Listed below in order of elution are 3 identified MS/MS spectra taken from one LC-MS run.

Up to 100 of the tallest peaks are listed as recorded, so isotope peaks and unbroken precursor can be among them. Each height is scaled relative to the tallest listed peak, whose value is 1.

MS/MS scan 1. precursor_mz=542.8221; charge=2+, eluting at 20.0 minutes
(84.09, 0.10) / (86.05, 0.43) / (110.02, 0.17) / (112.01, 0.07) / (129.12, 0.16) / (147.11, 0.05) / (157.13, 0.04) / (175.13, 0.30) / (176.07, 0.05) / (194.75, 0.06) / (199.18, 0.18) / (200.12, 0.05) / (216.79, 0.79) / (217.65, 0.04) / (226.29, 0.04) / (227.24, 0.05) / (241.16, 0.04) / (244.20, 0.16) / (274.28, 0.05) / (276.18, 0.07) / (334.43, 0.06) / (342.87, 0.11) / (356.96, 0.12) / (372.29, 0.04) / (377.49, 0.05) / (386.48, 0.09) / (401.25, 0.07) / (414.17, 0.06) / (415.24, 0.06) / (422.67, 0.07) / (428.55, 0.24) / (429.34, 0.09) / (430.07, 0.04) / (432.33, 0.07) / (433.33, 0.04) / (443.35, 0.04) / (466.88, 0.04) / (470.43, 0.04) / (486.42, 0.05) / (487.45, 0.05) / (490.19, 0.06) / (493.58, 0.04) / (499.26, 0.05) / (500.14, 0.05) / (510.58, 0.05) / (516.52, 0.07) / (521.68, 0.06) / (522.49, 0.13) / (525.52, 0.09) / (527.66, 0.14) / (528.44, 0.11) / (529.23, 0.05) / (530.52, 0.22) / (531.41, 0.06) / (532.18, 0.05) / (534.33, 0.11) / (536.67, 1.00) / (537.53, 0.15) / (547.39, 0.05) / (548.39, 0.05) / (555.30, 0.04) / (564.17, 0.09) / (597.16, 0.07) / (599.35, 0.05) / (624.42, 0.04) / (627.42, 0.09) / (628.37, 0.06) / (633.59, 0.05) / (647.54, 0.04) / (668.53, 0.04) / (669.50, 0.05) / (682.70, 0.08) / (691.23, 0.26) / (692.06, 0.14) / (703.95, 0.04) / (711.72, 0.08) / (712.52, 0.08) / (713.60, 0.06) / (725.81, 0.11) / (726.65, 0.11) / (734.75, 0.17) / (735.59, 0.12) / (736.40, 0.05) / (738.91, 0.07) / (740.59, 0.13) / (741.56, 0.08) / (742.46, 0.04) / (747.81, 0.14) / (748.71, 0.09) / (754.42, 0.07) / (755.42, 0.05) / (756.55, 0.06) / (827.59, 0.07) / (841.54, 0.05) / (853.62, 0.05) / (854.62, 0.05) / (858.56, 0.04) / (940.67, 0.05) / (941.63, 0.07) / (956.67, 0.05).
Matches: {"KEAAGTLGLPK": "90%"}
Peak identities:
  147.11 y(1) +K
  244.20 y(2) +P
  756.55 y(8)
  827.59 y(9) +A
  956.67 y(10) +E
  841.54 b(9)
  129.12 y(1)-18
  241.16 b(2)-17
  372.29 a(4)
  86.05 imm L/I

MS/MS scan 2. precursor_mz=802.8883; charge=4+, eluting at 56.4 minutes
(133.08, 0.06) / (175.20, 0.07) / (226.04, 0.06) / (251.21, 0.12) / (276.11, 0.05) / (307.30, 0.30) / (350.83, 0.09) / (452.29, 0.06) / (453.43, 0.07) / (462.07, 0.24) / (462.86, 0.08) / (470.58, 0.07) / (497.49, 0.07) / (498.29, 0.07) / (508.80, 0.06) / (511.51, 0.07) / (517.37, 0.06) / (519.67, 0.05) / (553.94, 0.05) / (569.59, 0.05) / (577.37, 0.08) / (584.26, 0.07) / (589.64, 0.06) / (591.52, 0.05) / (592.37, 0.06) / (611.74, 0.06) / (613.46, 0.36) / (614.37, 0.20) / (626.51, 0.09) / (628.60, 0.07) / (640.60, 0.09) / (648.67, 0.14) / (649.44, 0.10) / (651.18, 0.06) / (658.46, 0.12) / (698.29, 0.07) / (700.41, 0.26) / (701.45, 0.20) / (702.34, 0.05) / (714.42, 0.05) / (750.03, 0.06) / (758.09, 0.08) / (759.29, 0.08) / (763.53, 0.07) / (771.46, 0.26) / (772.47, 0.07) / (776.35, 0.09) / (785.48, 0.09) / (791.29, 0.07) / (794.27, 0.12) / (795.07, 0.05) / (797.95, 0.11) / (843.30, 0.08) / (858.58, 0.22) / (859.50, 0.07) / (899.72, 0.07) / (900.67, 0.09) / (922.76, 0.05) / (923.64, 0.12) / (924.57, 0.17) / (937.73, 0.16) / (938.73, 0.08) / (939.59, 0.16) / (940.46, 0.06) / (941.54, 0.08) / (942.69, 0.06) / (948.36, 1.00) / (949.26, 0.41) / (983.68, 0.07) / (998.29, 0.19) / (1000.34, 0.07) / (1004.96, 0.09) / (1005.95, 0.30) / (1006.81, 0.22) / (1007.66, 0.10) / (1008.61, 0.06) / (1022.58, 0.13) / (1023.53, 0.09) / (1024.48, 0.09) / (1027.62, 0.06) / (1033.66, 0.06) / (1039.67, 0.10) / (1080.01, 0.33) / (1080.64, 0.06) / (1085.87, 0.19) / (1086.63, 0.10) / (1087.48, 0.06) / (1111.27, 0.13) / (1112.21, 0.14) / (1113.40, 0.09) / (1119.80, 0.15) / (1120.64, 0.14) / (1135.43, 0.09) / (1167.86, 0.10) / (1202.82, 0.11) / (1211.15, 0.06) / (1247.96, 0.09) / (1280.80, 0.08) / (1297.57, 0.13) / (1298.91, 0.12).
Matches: {"QALC(cam)HNTDVC(cam)DPIYRPAPELSASPQVNR": "99%"}
Peak identities:
  175.20 y(1) +R
  613.46 y(5)
  307.30 y(5)(2+)
  700.41 y(6) +S
  350.83 y(6)(2+)
  771.46 y(7) +A
  858.58 y(8) +S
  843.30 y(15)(2+)
  899.72 y(16)(2+) +I
  948.36 y(17)(2+) +P
  1005.95 y(18)(2+) +D
  1085.87 y(19)(2+) +C(cam)
  1135.43 y(20)(2+) +V
  1039.67 b(9)
  922.76 b(15)(2+)
  1119.80 b(19)(2+)
  1298.91 b(23)(2+)
  592.37 b(5)-18
  1022.58 b(9)-17
  1297.57 b(11)-17
  772.47 y(7) iso1
  859.50 y(8) iso1
  1023.53 b(9)-17 iso1

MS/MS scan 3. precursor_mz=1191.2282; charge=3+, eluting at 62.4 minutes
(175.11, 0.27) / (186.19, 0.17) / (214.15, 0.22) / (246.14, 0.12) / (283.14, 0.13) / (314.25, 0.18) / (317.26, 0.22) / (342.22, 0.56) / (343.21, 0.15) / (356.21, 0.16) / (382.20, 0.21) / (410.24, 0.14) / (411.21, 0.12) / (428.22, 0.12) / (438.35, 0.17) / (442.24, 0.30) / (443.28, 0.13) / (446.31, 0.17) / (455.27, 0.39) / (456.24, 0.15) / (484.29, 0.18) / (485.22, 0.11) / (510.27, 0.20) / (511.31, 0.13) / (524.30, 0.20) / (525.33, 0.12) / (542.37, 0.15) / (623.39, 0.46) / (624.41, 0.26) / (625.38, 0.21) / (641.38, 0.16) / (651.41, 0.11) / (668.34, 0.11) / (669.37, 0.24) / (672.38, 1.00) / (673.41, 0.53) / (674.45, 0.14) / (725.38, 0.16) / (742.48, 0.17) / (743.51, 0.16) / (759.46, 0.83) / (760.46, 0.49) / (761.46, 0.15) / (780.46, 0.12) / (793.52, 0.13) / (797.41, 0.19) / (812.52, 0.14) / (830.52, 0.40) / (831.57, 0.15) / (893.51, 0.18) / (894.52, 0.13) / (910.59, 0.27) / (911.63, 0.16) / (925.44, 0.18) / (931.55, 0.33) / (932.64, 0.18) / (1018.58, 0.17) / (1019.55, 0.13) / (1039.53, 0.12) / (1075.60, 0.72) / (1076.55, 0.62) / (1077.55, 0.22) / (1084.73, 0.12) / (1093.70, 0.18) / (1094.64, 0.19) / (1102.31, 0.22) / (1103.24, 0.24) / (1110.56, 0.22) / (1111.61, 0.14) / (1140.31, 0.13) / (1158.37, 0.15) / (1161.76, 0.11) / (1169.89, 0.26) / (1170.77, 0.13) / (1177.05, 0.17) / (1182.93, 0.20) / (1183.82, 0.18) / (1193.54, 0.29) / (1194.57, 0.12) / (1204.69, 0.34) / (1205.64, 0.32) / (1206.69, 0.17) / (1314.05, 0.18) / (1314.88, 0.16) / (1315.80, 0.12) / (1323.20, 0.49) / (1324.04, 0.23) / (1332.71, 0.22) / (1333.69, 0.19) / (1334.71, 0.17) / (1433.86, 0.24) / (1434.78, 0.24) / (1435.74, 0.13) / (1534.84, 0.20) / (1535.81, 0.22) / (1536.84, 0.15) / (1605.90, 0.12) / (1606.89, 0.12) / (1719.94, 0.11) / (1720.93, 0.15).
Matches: {"NVQLSVTSVPTDQPEEQNATTQEGSTASPEEAAR": "99%"}
Peak identities:
  175.11 y(1) +R
  246.14 y(2) +A
  317.26 y(3) +A
  446.31 y(4) +E
  672.38 y(6) +PE
  759.46 y(7) +S
  830.52 y(8) +A
  931.55 y(9) +T
  1018.58 y(10) +S
  1075.60 y(11) +G
  1204.69 y(12) +E
  1332.71 y(13) +Q
  1433.86 y(14) +T
  1534.84 y(15) +T
  1605.90 y(16) +A
  1719.94 y(17) +N
  1102.31 y(21)(2+)
  214.15 b(2) +NV
  342.22 b(3) +Q
  455.27 b(4) +L
  542.37 b(5) +S
  641.38 b(6) +V
  742.48 b(7) +T
  438.35 b(4)-17
  623.39 b(6)-18
  910.59 b(9)-18
  186.19 a(2)
  314.25 a(3)
  812.52 b(8)-17 or y(8)-18
  456.24 b(4) iso1
  673.41 y(6) iso1
  760.46 y(7) iso1
  831.57 y(8) iso1
  911.63 b(9)-18 iso1
  932.64 y(9) iso1
  1076.55 y(11) iso1
  1205.64 y(12) iso1
  1333.69 y(13) iso1
  1434.78 y(14) iso1
  1535.81 y(15) iso1
  1606.89 y(16) iso1

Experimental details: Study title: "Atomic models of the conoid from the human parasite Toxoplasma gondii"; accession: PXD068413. The sample comes from Toxoplasma gondii. Digestion was done with trypsin. Instrument for these spectra: Orbitrap Eclipse. The fragment scans are low resolution (about ±0.5 m/z).